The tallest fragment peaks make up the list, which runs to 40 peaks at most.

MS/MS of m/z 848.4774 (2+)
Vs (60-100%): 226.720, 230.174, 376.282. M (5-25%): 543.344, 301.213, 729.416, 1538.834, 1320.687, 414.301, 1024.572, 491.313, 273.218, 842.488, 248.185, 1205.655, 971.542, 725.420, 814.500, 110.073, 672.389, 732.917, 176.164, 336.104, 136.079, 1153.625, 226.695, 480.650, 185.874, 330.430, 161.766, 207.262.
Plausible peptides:
1. [+229.1629]-ALEEGIEAYDK[+229.1629] - 99%
PTMs: a TMT 6/10/11-plex tag on the N-terminus and a TMT 6/10/11-plex tag on K11; Elemental formula: C70[13C]8H124N14[15N]2O25; Share of listed intensity explained: 64%; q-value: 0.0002; Precursor neutral mass: 1694.940 Da; Order not fixed by the main ion series: A8-Y9
Fragment ions:
y(1) +K[+229.1629]	376.282
y(2) +D	491.313
y(4) +AY	725.420
y(7) +GIE	1024.572
y(8) +E	1153.625
b(1) +[+229.1629]-A	301.213
b(2) +L	414.301
b(3) +E	543.344
b(4) +E	672.389
b(5) +G	729.416
b(6) +I	842.488
b(7) +E	971.542
b(9) +AY	1205.655
b(10) +D	1320.687
a(1)	273.218
a(6)	814.500
Imm-Y	136.079
intact tag	230.174

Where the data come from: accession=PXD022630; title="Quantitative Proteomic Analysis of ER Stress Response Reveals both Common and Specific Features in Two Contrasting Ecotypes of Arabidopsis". In terms of species, the sample is from Arabidopsis thaliana. Sample details: material: whole seedlings. The enzyme used for digestion was trypsin. Instrument = Q Exactive; fragmentation = HCD.